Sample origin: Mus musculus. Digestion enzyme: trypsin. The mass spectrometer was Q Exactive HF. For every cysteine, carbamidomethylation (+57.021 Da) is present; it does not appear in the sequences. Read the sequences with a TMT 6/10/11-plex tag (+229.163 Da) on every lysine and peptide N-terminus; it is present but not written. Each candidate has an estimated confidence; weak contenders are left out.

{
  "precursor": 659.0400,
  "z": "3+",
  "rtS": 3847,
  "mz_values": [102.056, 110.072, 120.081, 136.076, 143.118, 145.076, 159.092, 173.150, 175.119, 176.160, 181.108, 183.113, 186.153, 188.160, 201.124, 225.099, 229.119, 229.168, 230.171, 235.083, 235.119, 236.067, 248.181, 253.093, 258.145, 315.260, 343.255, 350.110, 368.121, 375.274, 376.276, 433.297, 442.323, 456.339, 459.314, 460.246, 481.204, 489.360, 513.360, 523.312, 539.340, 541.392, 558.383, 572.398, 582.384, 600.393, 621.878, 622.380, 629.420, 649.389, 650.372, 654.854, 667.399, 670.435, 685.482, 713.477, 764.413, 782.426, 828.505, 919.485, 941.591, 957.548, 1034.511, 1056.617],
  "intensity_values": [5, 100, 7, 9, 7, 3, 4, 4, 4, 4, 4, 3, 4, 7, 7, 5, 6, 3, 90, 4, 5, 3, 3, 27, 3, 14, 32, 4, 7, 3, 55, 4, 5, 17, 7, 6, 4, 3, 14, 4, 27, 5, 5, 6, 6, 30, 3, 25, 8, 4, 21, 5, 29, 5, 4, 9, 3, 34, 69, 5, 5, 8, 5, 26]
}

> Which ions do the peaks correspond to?
ion	m/z
y1 +K	376.28
y2 +Y	539.34
y3 +Q	667.40
y4 +N[+0.9840]	782.43
y5 +H	919.49
y5^2+	460.25
y6 +D	1034.51
b1 +L	343.26
b2 +L	456.34
b3 +G	513.36
b4 +S	600.39
b5 +L	713.48
b6 +D	828.51
b7 +I	941.59
b8 +D	1056.62
b10^2+ +HN[+0.9840]	654.85
y3-H2O	649.39
y3-NH3	650.37
y4-H2O	764.41
b4-H2O	582.38
a1	315.26
a4	572.40
a5	685.48
int(SL-H2O)	183.11
int(SL)	201.12
int(DH-CO)	225.10
int(LD)	229.12
int(DH)	253.09
int(LGS)	258.15
int(DHN[+0.9840])	368.12
int(DIDH)	481.20
imm(H)	110.07
imm(Y)	136.08
intact tag	230.17

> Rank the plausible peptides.
LLGSLDIDHN[+0.9840]QYK
Confidence: 99%